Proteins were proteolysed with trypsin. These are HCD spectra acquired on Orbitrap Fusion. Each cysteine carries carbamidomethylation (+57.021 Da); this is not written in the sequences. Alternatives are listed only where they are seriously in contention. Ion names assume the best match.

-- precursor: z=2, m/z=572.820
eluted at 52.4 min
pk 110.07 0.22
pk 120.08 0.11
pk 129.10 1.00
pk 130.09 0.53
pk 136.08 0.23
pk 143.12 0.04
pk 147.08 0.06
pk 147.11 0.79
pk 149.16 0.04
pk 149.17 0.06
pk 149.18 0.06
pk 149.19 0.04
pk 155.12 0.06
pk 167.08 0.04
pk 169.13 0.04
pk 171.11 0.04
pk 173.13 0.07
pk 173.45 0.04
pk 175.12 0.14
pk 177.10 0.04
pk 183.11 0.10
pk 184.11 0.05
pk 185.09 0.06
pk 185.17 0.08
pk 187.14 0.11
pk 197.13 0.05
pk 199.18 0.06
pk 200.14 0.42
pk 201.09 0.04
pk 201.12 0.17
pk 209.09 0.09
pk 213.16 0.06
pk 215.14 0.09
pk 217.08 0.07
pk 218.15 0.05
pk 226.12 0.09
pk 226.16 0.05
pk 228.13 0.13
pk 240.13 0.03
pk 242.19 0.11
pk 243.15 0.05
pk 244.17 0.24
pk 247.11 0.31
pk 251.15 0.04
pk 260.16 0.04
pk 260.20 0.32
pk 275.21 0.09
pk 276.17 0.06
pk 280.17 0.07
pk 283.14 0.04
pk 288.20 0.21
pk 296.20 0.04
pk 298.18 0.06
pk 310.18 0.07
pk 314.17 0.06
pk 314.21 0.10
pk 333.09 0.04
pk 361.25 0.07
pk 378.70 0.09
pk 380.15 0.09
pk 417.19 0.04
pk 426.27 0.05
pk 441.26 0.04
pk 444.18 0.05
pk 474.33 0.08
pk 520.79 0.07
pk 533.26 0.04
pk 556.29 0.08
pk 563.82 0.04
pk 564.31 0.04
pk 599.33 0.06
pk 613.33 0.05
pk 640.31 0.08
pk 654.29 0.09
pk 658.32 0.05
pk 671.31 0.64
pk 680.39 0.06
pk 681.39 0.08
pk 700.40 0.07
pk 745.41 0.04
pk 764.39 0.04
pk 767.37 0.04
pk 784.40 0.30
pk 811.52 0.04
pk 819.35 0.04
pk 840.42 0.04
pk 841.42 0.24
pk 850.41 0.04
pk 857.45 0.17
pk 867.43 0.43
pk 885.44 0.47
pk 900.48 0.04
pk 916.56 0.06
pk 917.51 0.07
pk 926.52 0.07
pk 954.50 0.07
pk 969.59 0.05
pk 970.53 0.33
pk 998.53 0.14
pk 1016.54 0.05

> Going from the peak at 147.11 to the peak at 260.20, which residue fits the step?
The residue matching the gap of 113.09 is leucine or isoleucine (L/I), residue mass 113.08.

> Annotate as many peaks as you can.
147.11 (y(1)+ +K), 260.20 (y(2)+ +L), 361.25 (y(3)+ +T), 474.33 (y(4)+ +L), 917.51 (y(8)+), 228.13 (b(2)+ +NL), 441.26 (b(4)+ +GR), 556.29 (b(5)+ +D), 671.31 (b(6)+ +D), 784.40 (b(7)+ +L), 885.44 (b(8)+ +T), 998.53 (b(9)+ +L), 129.10 (y(1)-H2O+), 130.09 (y(1)-NH3+), 242.19 (y(2)-H2O+), 900.48 (y(8)-NH3+), 654.29 (b(6)-NH3+), 767.37 (b(7)-NH3+), 867.43 (b(8)-H2O+), 200.14 (a(2)+), 857.45 (a(8)+), 970.53 (a(9)+), 563.82 (precursor-H2O++), 564.31 (precursor-NH3++), 444.18 (internal-GRDD)

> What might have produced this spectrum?
NLGRDDLTLK (0.99)

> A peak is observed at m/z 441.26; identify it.
m/z 441.26 is b(4)+: the first 4 residues (NLGR), charge 1+.

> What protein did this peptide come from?
Tetratricopeptide repeat protein (HMPREF0397_1350, D5RDR5), residues 357 to 366.

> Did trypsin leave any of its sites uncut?
1, C-terminal to R4.

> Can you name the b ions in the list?
b2, b4, b5, b6, b7, b8 and b9.